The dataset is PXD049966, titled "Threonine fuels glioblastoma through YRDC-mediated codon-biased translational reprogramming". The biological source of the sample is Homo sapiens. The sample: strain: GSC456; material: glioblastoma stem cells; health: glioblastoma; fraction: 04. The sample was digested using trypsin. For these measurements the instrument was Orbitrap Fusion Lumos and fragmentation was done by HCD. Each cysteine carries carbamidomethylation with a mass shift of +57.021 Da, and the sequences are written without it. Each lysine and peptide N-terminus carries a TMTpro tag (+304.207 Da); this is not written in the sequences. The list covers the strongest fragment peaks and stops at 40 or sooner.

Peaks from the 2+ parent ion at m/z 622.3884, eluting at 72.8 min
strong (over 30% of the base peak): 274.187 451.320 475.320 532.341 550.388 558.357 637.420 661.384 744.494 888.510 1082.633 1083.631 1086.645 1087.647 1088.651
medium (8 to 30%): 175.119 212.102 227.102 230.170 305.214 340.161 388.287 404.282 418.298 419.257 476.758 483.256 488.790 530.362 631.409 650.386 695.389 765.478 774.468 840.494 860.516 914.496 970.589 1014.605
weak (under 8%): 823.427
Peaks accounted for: 175.12: y1 | 274.19: y2 | 840.49: y7 | 404.28: b1 | 532.34: b2 | 631.41: b3 | 744.49: b4 | 970.59: b6 | 483.26: y4-17 | 305.21: intact tag
Peptide matches:
1) VQVLPEVR (confidence 0.99)
Elemental formula: C50[13C]7H99N13[15N]2O15; Error: +0.1 ppm; Taxon: Homo sapiens; Stretches of unproven order: P5-E6